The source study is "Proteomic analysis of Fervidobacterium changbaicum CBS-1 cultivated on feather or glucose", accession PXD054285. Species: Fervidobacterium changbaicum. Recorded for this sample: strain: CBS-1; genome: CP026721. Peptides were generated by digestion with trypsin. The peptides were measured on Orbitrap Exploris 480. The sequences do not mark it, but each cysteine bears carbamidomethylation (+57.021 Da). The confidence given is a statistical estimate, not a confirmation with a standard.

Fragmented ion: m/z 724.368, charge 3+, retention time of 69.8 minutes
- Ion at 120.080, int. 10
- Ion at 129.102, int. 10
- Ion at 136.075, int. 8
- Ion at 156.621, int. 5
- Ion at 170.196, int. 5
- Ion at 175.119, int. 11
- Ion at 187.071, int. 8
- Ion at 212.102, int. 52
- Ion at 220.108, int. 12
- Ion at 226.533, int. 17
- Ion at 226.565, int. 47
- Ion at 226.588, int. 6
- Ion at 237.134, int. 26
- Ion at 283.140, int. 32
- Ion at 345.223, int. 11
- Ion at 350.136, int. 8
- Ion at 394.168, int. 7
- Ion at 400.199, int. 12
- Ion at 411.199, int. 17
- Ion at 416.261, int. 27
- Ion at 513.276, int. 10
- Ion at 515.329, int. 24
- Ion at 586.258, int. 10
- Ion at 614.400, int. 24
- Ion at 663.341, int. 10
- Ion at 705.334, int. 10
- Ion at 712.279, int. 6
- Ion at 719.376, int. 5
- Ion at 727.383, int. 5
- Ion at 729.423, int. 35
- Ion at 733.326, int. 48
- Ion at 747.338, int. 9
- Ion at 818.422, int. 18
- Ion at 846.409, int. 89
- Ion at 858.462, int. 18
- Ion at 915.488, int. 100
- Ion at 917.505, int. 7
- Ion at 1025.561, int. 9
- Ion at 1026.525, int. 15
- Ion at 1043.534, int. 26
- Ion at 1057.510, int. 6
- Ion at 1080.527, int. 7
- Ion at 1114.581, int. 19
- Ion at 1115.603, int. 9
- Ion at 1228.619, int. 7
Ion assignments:
120.080: immonium F
136.075: immonium Y
175.119: y1
187.071: GE internal
212.102: PN internal
220.108: b4-H2O++
237.134: b2
283.140: PNA internal
345.223: y3
350.136: YGE internal
400.199: b3
411.199: PNAQ internal
416.261: y4
513.276: y10-H2O++
515.329: y5
586.258: b5
614.400: y6
663.341: y13++
705.334: a6
729.423: y7
733.326: b6
818.422: a7
846.409: b7
858.462: y8
915.488: y9
1026.525: y10-NH3
1043.534: y10
1057.510: b9
1114.581: y11
1228.619: y12
Peptide: VHYGEFLPNAQGEDVVAGIR, confident, 99%
Chemical formula: C97H147N27O30 | Calculated monoisotopic mass: 2170.0807 Da | Share of listed intensity explained: 82% | Bond coverage: 16 of 19 | Measured neutral mass: 2170.082 Da | Order taken from the database: V1-H2, G4-E5, G18-I19